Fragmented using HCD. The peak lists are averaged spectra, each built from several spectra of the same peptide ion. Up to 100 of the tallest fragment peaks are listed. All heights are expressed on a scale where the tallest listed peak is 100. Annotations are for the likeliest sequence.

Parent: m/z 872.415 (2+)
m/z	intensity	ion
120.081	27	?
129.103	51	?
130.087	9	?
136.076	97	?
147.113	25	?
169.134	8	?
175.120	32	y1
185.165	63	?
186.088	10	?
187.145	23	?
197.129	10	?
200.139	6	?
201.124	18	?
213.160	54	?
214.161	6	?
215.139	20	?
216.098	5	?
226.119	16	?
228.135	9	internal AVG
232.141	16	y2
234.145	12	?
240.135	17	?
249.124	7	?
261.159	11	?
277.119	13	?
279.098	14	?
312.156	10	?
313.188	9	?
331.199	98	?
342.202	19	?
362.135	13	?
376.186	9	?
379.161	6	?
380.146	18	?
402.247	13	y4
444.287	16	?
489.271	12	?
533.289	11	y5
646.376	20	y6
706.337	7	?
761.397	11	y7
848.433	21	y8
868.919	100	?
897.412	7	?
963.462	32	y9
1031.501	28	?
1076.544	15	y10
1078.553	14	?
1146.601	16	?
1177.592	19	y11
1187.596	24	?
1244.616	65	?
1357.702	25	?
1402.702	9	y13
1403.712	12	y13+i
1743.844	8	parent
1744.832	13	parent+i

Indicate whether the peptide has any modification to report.
No modification to report.

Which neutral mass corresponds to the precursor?
With 1.00728 as the proton mass, (m/z − 1.00728) × 2 = 1742.815 Da.

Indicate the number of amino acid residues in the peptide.
16 residues.

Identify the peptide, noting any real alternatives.
PDEPQTLDSDLMAVGR
Confidence: confident